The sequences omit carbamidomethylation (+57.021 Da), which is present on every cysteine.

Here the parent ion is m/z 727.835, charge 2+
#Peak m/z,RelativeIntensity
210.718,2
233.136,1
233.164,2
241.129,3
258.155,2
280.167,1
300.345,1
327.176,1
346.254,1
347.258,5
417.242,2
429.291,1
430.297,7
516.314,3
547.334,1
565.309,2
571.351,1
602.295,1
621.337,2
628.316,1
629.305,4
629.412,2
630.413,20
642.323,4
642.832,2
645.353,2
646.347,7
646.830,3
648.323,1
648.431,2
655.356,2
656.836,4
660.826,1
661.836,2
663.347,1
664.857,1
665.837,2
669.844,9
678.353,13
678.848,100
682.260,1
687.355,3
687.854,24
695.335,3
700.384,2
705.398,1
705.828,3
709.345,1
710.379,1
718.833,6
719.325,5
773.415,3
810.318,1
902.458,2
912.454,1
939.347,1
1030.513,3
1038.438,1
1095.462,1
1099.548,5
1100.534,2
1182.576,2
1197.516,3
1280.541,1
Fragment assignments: [(417.24, "y3 +LER"), (516.31, "y4 +V"), (645.35, "y5 +E"), (773.42, "y6 +Q"), (902.46, "y7 +E"), (1030.51, "y8 +Q"), (1197.52, "y9 +S(+79.97)"), (258.16, "b2 +TR"), (682.26, "b5 +S(+79.97)QE"), (810.32, "b6 +Q"), (939.35, "b7 +E"), (1038.44, "b8 +V"), (1280.54, "b10 +LE"), (1099.55, "y9-H3PO4"), (628.32, "y10-H3PO4++"), (241.13, "b2-NH3"), (327.18, "b3-H3PO4"), (1182.58, "b10-H3PO4"), (678.85, "prec-H3PO4++"), (718.83, "prec-H2O++"), (719.33, "prec-NH3++")]
Best match: TRS(+79.97)QEQEVLER - 99%
Modified residues: phosphorylation on S3
Monoisotopic mass: 1453.6562 Da
Intensity explained: 51%
Backbone bonds with an ion: 8 of 10
Protein match: Apoptotic chromatin condensation inducer in the nucleus (ACIN1, Q9UKV3)

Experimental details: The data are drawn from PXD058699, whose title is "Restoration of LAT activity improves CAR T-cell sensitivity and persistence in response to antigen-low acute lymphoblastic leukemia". Sample origin: Homo sapiens. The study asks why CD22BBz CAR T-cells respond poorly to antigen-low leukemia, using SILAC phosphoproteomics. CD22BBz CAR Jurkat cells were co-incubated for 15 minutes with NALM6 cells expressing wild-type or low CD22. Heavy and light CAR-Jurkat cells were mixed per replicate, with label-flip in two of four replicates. Conditions of this sample: strain: Jurkat (CD22BBz CAR clone) co-incubated with NALM6; material: cells; time: 15 min co-incubation; extract: phosphopeptides (TiO2 and Fe-NTA enrichment); fraction: high pH fraction 6. Protease: trypsin. Run on Q Exactive HF-X, fragmented with HCD.